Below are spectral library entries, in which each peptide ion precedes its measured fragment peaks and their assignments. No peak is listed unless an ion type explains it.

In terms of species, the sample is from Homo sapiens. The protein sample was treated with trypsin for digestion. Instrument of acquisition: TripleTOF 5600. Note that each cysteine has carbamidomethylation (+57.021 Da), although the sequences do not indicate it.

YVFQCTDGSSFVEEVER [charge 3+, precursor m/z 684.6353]
287.130 21 y2-NH3
304.156 27 y2
403.233 38 y3
514.268 21 y4-H2O
532.264 47 y4
538.273 27 b4
561.249 21 y10-NH3++
661.305 85 y5
760.381 100 y6
907.453 52 y7
994.491 33 y8
ID confidence: 0.99

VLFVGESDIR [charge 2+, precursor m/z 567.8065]
86.097 39 imm. L/I
120.082 18 imm. F
175.120 23 y1
185.162 28 a2
213.156 32 b2
271.177 14 y2-NH3
304.163 25 int(FVG)
403.225 26 y3
461.731 14 y8++
472.259 39 y4-H2O
490.265 16 y4
516.316 18 b5
676.322 72 y6
775.404 50 y7
922.471 100 y8
ID confidence: 0.99

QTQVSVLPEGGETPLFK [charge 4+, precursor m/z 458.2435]
120.080 15 imm. F
129.101 15 y1-H2O
187.068 11 int(EG)
199.106 31 int(TP)
211.142 28 int(LP)
252.660 17 y4++
294.181 43 y2
340.159 13 b3-H2O
341.141 24 b3-NH3
358.164 15 b3
407.263 17 y3
439.232 14 b4-H2O
440.215 15 b4-NH3
470.182 27 int(PEGGE)
504.312 100 y4
526.259 29 b5-H2O
528.773 23 y10-H2O++
537.780 58 y10++
544.263 13 b5
571.232 19 int(PEGGET)
605.367 17 y5
625.322 41 b6-H2O
643.338 21 b6
738.407 16 b7-H2O
848.443 17 y8
959.495 16 y9-H2O
977.504 42 y9
ID confidence: 0.99